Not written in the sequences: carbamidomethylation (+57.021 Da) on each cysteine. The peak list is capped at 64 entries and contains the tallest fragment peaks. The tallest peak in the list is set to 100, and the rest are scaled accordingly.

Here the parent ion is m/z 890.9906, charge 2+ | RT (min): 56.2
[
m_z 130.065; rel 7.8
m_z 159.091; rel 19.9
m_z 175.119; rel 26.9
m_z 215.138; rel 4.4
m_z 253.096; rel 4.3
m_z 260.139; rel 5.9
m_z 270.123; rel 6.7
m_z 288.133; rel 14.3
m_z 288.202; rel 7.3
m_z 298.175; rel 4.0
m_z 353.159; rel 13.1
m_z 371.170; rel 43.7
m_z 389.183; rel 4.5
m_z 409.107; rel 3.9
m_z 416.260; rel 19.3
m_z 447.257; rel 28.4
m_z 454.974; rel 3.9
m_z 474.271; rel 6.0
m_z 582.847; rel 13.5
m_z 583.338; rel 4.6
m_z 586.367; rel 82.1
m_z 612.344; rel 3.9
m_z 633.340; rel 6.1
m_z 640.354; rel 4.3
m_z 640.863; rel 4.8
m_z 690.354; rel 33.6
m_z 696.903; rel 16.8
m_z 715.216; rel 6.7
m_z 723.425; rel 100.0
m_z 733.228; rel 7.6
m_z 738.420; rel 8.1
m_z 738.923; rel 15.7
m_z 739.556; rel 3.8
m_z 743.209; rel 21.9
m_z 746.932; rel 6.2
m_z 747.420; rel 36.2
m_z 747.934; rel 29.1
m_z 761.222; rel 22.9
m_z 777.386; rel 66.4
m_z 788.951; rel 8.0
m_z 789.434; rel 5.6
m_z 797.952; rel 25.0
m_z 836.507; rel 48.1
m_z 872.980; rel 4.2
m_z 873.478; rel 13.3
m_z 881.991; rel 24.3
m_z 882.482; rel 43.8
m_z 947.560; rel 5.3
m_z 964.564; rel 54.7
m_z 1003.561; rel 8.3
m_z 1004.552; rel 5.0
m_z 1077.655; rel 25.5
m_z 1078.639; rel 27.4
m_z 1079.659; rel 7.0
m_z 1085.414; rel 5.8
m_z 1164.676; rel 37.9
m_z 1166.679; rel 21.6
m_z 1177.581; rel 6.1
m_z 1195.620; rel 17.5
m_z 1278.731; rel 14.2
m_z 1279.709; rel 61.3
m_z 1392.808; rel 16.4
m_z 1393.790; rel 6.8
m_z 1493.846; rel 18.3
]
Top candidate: WTTLN[Deamidated]SLQLHGLQLR
Match probability: 99%
PTMs: deamidation on N5
Elemental formula: C80H129N23O23
Calculated mass: 1779.9632 Da
Mass error: +2.0 ppm
Intensity explained: 67%
Bond coverage: 13 of 14
Protein match: RNA cytosine C(5)-methyltransferase NSUN2 (NSUN2, Q08J23)
Order not fixed by the main ion series: G11-L12
Peak labels: {"imm(W)": 159.091, "y_1": 175.119, "internal TL": 215.138, "a_2": 260.139, "b_2-H2O": 270.123, "b_2": 288.133, "y_2": 288.202, "b_3-H2O": 371.170, "b_3": 389.183, "y_3": 416.260, "y_8-NH3^2": 474.271, "y_10^2": 582.847, "y_5": 586.367, "y_11^2": 640.354, "y_12^2": 696.903, "y_6": 723.425, "y_13-H2O^2": 738.420, "y_13-NH3^2": 738.923, "y_13^2": 747.420, "y_14-H2O^2": 788.951, "y_14-NH3^2": 789.434, "y_14^2": 797.952, "y_7": 836.507, "p-H2O^2": 881.991, "p-NH3^2": 882.482, "y_8": 964.564, "y_9": 1077.655, "y_10": 1164.676, "b_10-H2O": 1177.581, "b_10": 1195.620, "y_11": 1279.709, "y_12": 1392.808, "y_13": 1493.846}

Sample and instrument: Taxon: Homo sapiens. Protease used: trypsin. Note that fragmentation was by HCD.